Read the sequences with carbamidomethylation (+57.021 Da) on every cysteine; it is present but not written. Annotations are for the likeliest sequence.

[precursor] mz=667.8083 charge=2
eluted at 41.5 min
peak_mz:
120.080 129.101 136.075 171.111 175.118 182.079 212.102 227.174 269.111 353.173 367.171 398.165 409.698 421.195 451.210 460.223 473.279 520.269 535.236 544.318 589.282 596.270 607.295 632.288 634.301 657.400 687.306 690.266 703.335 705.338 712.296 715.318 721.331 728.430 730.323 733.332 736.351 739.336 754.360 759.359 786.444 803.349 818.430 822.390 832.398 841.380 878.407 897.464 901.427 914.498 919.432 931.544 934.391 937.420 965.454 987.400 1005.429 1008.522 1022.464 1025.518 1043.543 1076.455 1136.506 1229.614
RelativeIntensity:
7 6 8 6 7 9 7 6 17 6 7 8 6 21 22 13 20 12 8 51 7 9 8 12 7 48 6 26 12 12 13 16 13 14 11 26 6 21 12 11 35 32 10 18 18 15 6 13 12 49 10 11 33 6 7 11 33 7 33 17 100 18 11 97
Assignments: y1 = 182.079 | y2 = 269.111 | y6 = 739.336 | y8 = 1022.464 | y9 = 1136.506 | b5 = 596.270 | b6 = 733.332 | b6++ = 367.171 | b7 = 832.398 | b8 = 919.432 | b8++ = 460.223 | y3-H2O = 398.165 | y6-H2O = 721.331 | b6-H2O = 715.318 | b8-H2O = 901.427 | b8-H2O++ = 451.210 | a2 = 171.111 | a6 = 705.338 | internal PWH = 421.195 | internal NPWH = 535.236 | internal PWHVS = 607.295 | internal PNPWH = 632.288 | internal PWHVSF = 754.360 | imm(F) = 120.080 | imm(Y) = 136.075
Possible peptides:
* TPNPWHVSFSY 99%
Chemical formula: C64H83N15O17; Calculated mass: 1333.6091 Da; Precursor error: -5.3 ppm; Backbone bonds with an ion: 8 of 10; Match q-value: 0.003; Cleavage: one end was not made by the enzyme

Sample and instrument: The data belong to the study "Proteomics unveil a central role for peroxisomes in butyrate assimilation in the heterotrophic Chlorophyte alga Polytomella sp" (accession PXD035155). The sample is from Polytomella sp. SAG 198.80. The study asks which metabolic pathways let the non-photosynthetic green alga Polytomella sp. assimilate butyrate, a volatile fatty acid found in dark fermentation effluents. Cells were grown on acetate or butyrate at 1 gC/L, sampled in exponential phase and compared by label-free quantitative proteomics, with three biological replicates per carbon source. Protease: trypsin. Measurements were performed with Q Exactive HF as the instrument.